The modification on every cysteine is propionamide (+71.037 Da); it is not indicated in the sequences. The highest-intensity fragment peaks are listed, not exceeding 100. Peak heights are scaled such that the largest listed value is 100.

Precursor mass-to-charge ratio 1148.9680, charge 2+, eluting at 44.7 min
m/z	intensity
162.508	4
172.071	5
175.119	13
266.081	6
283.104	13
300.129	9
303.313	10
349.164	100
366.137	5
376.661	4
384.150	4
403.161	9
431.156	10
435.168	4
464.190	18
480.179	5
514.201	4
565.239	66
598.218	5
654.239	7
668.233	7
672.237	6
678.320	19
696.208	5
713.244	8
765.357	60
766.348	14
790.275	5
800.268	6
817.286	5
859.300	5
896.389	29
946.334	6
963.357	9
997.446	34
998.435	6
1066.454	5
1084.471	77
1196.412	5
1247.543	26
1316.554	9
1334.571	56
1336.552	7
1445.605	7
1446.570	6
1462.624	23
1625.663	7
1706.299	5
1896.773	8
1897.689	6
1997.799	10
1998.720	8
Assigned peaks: 172.071 (b2), 175.119 (y1), 266.081 (b3-17), 283.104 (b3), 349.164 (y2), 366.137 (b4-18), 384.150 (b4), 464.190 (y3), 480.179 (b5-18), 565.239 (y4), 672.237 (b6), 678.320 (y5), 765.357 (y6), 817.286 (b7-18), 896.389 (y7), 946.334 (b8-17), 963.357 (b8), 997.446 (y8), 1066.454 (y9-18), 1084.471 (y9), 1196.412 (b10-17), 1247.543 (y10), 1316.554 (y11-18), 1334.571 (y11), 1445.605 (y12-17), 1462.624 (y12), 1625.663 (y13), 1896.773 (y15-17), 1997.799 (y16-17)
Candidate sequences: {"NGQ[Ammonia-loss]TNCYQSYSTMSITDCR": "30%", "NGQTN[Ammonia-loss]CYQSYSTMSITDCR": "30%", "N[Ammonia-loss]GQTNCYQSYSTMSITDCR": "5%"}
Positional isomers that this scan does not fully resolve.
Measured neutral mass: 2295.921 Da

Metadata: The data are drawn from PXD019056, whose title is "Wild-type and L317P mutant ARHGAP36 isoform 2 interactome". The sample analysed here came from Mus musculus. Experimental condition: strain: NIH-3T3; material: fibroblast cells; treatment: retroviral transduction of ARHGAP36-LAP; time: 24 hours after transduction; medium: DMEM with 10% calf serum; extract: LAP tandem affinity purification (anti-GFP and S-protein beads), on-bead digest. Enzyme: trypsin.